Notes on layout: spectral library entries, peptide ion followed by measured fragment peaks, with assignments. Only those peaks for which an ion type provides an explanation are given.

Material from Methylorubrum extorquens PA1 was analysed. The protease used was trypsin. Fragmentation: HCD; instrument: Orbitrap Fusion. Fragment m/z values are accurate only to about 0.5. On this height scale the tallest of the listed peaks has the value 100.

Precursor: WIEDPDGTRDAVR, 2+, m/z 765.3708
175.1 | 8 [y1]
272.1 | 5 [a2]
345.2 | 6 [y3]
387.9 | 18 [y7^2+]
493.8 | 100 [y9^2+]
544.2 | 5 [b4]
551.4 | 12 [y10^2+]
616.4 | 3 [y5]
756.7 | 10 [prec-H2O^2+]
757.4 | 3 [y7-NH3]
774.5 | 6 [y7]
968.6 | 3 [y9-H2O]
986.6 | 4 [y9]
1185.5 | 6 [b10]
1355.7 | 4 [b12]
Certainty: confident, 99%

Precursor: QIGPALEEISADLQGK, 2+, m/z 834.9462
204.1 | 19 [y2]
314.2 | 4 [y3-H2O]
315.1 | 5 [y3-NH3]
332.1 | 12 [y3]
379.2 | 32 [b4-NH3]
380.2 | 7 [b4-NH3 iso1]
445.2 | 11 [y4]
450.2 | 100 [b5-NH3]
451.2 | 36 [b5-NH3 iso1]
560.5 | 19 [y5]
563.4 | 34 [b6-NH3]
564.3 | 11 [b6-NH3 iso1]
631.5 | 13 [y6]
632.5 | 5 [y6 iso1]
686.2 | 15 [y13^2+]
692.4 | 9 [b7-NH3]
714.6 | 6 [y14^2+]
718.4 | 52 [y7]
719.4 | 21 [y7 iso1]
814.4 | 5 [y8-NH3]
821.5 | 7 [b8-NH3]
831.5 | 36 [y8]
832.6 | 12 [y8 iso1]
942.6 | 4 [y9-H2O]
960.6 | 21 [y9]
1071.6 | 8 [y10-H2O]
1089.6 | 29 [y10]
1202.8 | 16 [y11]
1203.7 | 14 [y11 iso1]
Certainty: confident, 99%

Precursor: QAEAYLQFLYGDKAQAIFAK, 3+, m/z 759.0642
120.2 | 8 [imm F]
129.1 | 9 [y1-H2O]
130.2 | 11 [y1-NH3]
136.1 | 14 [imm Y]
200.1 | 14 [b2]
218.2 | 7 [y2]
312.1 | 30 [b3-NH3]
365.3 | 7 [y3]
383.2 | 17 [b4-NH3]
524.9 | 7 [y10^2+]
606.5 | 16 [y11^2+]
633.9 | 9 [b11-H2O^2+]
658.3 | 7 [b6-H2O]
731.4 | 8 [y7-NH3]
753.1 | 100 [prec-H2O^3+]
753.9 | 45 [prec-NH3^3+]
755.4 | 10 [b13-H2O^2+]
857.1 | 28 [y15^2+]
933.5 | 9 [b8-H2O]
951.6 | 9 [b8]
1048.6 | 12 [y10]
1049.6 | 8 [y10 iso1]
1064.6 | 11 [b9]
Certainty: confident, 99%

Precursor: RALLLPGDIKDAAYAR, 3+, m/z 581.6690
129.2 | 58 [a1]
175.2 | 13 [y1]
397.9 | 58 [y7^2+]
454.2 | 52 [y8^2+]
462.3 | 9 [y4-H2O]
480.4 | 8 [y4]
512.1 | 22 [y9^2+]
539.4 | 21 [b10^2+ or a5]
551.4 | 22 [y5]
567.4 | 63 [b5]
568.4 | 10 [b5 iso1]
588.8 | 16 [y11^2+]
597.1 | 17 [b11^2+]
666.4 | 100 [y6]
667.3 | 19 [y6 iso1]
758.5 | 9 [y14^2+]
836.6 | 83 [b8]
837.6 | 11 [b8 iso1]
931.7 | 8 [b9-H2O]
949.6 | 31 [b9]
Certainty: confident, 99%

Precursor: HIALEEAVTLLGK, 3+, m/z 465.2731
129.2 | 23 [y1-H2O]
186.1 | 12 [y2-H2O]
204.2 | 33 [y2]
223.2 | 13 [a2]
317.2 | 39 [y3]
430.4 | 35 [y4]
431.2 | 9 [y4 iso1]
435.3 | 35 [b4]
436.3 | 11 [b4 iso1]
531.3 | 100 [y5]
532.3 | 14 [y5 iso1]
564.3 | 41 [b5]
630.5 | 61 [y6]
631.5 | 12 [y6 iso1]
693.4 | 38 [b6]
694.3 | 17 [b6 iso1]
701.6 | 26 [y7]
702.6 | 11 [y7 iso1]
764.4 | 33 [b7]
Certainty: confident, 99%